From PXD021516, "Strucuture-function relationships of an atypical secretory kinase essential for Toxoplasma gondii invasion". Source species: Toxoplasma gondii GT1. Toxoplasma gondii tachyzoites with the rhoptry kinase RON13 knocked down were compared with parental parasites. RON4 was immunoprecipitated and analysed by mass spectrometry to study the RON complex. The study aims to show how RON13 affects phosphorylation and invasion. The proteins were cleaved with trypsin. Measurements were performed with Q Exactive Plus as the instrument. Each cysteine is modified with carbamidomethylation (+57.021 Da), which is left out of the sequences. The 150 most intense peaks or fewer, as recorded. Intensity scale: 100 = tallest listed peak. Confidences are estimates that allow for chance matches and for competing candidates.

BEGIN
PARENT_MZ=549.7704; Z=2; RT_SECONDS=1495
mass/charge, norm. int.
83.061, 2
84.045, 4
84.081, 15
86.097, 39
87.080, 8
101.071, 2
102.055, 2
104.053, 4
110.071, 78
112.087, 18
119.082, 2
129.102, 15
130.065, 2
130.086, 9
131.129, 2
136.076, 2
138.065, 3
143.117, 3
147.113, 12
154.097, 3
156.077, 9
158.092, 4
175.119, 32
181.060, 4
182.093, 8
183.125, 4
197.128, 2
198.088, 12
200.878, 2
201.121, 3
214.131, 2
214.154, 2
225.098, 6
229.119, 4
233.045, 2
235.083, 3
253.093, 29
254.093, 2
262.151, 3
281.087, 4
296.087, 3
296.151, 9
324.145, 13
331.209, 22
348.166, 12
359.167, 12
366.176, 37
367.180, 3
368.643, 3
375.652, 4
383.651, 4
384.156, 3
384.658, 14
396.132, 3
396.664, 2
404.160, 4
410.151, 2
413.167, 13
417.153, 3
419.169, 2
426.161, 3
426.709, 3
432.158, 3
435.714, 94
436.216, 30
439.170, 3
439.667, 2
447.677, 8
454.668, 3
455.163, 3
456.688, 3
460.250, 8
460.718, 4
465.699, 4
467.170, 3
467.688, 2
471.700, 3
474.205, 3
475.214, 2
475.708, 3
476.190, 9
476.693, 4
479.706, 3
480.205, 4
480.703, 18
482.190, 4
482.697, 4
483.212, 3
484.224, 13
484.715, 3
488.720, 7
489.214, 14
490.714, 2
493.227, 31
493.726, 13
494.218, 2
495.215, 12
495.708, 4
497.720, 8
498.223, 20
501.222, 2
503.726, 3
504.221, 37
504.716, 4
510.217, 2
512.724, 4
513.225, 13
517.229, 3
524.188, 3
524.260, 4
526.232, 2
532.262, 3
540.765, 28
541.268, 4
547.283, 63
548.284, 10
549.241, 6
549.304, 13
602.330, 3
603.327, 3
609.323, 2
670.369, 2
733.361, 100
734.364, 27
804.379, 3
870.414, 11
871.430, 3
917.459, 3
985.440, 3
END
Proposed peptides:
* IDHWSEGVR - 0.99
Modifications: none
Monoisotopic mass: 1097.5254 Da
Explained intensity: 60%
Backbone bonds with an ion: 7 of 8
Taxon: Toxoplasma gondii
Peak identities: E-H2O immonium (84.045), L/I immonium (86.097), E immonium (102.055), H immonium (110.071), R-NH3 immonium (112.087), y(1)-NH3 (158.092), y(1) (175.119), a(2) (201.121), internal DH-CO (225.098), b(2) (229.119), internal DH (253.093), internal HW-CO (296.151), internal HW (324.145), y(3) (331.209), b(3)-H2O (348.166), b(3) (366.176), b(3)+i (367.180), y(7)-H2O²⁺ (426.709), y(7)²⁺ (435.714), y(7)²⁺+i (436.216), internal DHW (439.170), y(4) (460.250), y(8)-H2O²⁺ (484.224), y(8)-NH3²⁺ (484.715), y(8)²⁺ (493.227), y(8)²⁺+i (493.726), parent-H2O²⁺ (540.765), parent-H2O²⁺+i (541.268), y(5) (547.283), y(5)+i (548.284), y(6) (733.361), y(6)+i (734.364), y(7) (870.414), y(8) (985.440)